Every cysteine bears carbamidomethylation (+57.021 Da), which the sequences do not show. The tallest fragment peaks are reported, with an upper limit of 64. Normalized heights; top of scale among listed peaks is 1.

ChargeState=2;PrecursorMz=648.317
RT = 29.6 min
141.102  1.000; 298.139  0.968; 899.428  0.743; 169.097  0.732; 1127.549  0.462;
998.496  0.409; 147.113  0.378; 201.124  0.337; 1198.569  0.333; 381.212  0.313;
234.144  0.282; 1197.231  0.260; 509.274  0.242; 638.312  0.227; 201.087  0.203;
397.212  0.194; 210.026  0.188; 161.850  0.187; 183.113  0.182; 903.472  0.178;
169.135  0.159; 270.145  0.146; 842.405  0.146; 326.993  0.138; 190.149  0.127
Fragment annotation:
147.11 y1
234.14 y2
381.21 y3
509.27 y5
638.31 y6
842.41 y8
899.43 y9
998.50 y10
1127.55 y11
1198.57 y12
169.10 b2
298.14 b3
397.21 b4
141.10 a2
270.15 a3
201.09 internal AE
Rank 1: PAEVGGFEGAFSK
Confidence: confident
Formula: C59H86N14O19 | Calculated monoisotopic mass: 1294.6194 Da | Bonds covered: 10 of 12 | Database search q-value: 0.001 | Measured neutral mass: 1294.619 Da | Stretches of unproven order: G6-F7, G9-A10

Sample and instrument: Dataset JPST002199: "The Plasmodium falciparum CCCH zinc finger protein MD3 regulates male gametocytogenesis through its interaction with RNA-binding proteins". Sample details: organism: Plasmodium falciparum. Proteolytic enzyme: trypsin. For these spectra the fragmentation method was HCD.